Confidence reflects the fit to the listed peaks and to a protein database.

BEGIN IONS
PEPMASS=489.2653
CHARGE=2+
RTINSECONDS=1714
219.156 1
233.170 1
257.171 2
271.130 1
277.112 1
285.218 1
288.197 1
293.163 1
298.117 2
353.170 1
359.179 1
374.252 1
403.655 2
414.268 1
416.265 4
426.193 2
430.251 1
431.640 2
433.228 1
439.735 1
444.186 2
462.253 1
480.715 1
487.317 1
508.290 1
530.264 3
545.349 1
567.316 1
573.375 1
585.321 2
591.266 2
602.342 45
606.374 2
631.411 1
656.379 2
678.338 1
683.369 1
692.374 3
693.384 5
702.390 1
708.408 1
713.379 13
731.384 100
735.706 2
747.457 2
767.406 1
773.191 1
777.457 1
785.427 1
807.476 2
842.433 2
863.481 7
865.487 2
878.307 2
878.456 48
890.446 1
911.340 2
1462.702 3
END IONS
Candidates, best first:
  VFEWQLR (prob. 98%)
Modifications: none
Formula: C47H68N12O11
Calculated mass: 976.5131 Da
Precursor error: +3.1 ppm
Cleavages seen: 4 of 6
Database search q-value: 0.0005
Measured neutral mass: 976.516 Da
Order taken from the database: Q5-R7
Ions assigned:
| m/z | ion |
|---|---|
| 416.27 | y3 |
| 602.34 | y4 |
| 731.38 | y5 |
| 878.46 | y6 |
| 439.74 | y6(2+) |
| 585.32 | y4-17 |
| 293.16 | y4-17(2+) |
| 713.38 | y5-18 |

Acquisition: The material is from Phytophthora nicotianae. The sample: material: zoospore flagella membrane fraction; time: zoospore stage; medium: V8 liquid medium, then 2% water agar for 7 days, zoospores released in water; extract: membrane-enriched (Mem-PER), SDS-PAGE gel band in-gel tryptic digest. Digestion of the proteins employed trypsin. These spectra were measured on timsTOF Pro.